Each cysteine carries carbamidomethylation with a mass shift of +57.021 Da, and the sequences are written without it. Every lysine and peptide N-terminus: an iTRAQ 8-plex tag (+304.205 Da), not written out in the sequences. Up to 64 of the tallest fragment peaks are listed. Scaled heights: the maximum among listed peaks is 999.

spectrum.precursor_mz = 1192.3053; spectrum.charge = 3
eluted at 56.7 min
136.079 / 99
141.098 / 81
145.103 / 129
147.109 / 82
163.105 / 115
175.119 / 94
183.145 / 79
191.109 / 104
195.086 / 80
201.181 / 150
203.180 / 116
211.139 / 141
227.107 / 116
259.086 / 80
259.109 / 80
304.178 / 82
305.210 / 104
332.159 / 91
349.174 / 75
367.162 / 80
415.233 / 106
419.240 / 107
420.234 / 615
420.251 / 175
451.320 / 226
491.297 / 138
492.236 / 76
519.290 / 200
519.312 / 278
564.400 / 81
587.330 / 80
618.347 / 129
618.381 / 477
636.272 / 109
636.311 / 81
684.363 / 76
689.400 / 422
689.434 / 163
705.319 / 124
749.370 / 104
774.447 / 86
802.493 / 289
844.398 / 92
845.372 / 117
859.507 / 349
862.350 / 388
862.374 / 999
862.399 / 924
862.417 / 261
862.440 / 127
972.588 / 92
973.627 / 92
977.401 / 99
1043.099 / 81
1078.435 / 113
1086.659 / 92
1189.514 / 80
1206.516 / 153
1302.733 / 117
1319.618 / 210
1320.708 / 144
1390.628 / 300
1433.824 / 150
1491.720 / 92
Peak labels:
  175.119 y1 +R
  862.399 y8
  977.401 y9 +D
  1206.516 y11 +QT
  1319.618 y12 +L
  1390.628 y13 +A
  1491.720 y14 +T
  420.234 b1 +D
  519.312 b2 +V
  618.381 b3 +V
  802.493 b5 +AI
  859.507 b6 +G
  972.588 b7 +I
  1086.659 b9 +GG
  1433.824 b12 +SFL
  332.159 y3-NH3
  845.372 y8-NH3
  1189.514 y11-NH3
  1302.733 b11-H2O
  415.233 int FLGP
  305.210 cleaved tag
Matches:
1. DVVAIGIGGSFLGPLFVHTALQTDPEASESSR	90%
Mods: only the fixed ones; Monoisotopic mass: 3573.8622 Da; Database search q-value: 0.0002

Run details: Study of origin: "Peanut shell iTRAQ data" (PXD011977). The sample material stems from Arachis hypogaea. The protease used was trypsin. Acquisition was done on TripleTOF 5600.